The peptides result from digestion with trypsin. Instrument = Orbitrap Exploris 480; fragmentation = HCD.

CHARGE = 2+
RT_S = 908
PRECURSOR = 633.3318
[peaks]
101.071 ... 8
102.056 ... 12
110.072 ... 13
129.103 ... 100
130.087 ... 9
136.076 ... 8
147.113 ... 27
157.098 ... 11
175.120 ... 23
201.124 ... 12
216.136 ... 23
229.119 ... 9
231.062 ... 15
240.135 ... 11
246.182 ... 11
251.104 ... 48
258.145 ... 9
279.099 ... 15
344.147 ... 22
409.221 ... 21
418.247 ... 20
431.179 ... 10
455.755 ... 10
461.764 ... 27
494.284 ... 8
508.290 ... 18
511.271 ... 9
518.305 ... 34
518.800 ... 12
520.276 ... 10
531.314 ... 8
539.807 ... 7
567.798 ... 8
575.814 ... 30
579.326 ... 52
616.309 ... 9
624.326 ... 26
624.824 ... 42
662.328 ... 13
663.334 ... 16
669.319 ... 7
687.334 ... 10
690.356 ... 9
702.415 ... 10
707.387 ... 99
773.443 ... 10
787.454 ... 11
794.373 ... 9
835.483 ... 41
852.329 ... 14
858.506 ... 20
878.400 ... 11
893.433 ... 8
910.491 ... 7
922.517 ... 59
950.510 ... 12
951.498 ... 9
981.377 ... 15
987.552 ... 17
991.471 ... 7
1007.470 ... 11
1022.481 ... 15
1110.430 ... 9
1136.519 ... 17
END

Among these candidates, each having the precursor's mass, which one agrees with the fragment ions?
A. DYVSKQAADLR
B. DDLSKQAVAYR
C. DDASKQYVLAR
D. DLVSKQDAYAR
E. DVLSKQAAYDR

The answer is B. A count of matched b and y ions gives 5 for A, 15 for B, 4 for C, 4 for D and 2 for E.

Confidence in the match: very strong, 99%
Ions assigned:
* 101.071 = imm. Q
* 136.076 = imm. Y
* 175.120 = y1+
* 201.124 = LS internal
* 216.136 = SK internal
* 229.119 = DL internal
* 231.062 = b2+
* 344.147 = b3+
* 409.221 = y3+
* 418.247 = y7++
* 431.179 = b4+
* 461.764 = y8++
* 508.290 = y4+
* 518.305 = y9++
* 575.814 = y10++
* 579.326 = y5+
* 624.326 = parent-H2O++
* 624.824 = parent-NH3++
* 669.319 = b6-H2O+
* 687.334 = b6+
* 690.356 = y6-NH3+
* 707.387 = y6+
* 835.483 = y7+
* 922.517 = y8+